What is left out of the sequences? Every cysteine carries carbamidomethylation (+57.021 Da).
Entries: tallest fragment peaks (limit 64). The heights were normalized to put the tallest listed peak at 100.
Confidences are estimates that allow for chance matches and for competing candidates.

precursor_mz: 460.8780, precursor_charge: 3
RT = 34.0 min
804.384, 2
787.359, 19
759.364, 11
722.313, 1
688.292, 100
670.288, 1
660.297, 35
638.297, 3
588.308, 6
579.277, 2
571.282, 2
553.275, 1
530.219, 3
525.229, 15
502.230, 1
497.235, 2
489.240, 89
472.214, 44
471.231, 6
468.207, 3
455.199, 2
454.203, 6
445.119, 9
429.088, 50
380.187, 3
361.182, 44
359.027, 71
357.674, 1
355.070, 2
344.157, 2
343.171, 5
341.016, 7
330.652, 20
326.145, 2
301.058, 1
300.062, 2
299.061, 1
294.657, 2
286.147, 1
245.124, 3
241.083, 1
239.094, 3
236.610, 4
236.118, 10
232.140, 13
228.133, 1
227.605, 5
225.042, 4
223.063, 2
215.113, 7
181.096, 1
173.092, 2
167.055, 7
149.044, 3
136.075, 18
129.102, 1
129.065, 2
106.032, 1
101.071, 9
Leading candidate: DCQELFVQGER - moderate
Neutral mass: 1379.612 Da
Ion assignments: {"y3": 361.182, "y3(2+)": 181.096, "y4": 489.240, "y4(2+)": 245.124, "y5": 588.308, "y5(2+)": 294.657, "y2-H2O": 286.147, "y3-H2O": 343.171, "y3-NH3": 344.157, "y4-H2O": 471.231, "y4-NH3": 472.214, "y4-H2O(2+)": 236.118, "y4-NH3(2+)": 236.610, "y5-NH3": 571.282, "parent-NH3(3+)": 455.199, "Q immonium": 101.071}

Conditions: The analysed material came from Homo sapiens. Conditions of this sample: strain: MiaPaCa-2; material: cell lysate immunoprecipitate; treatment: control (complete DMEM); time: 24 h; extract: anti-GFP immunoprecipitation (GFP-Trap). Proteolysis: trypsin. The peptide ions were fragmented by HCD; the mass spectrometer was Q Exactive Plus.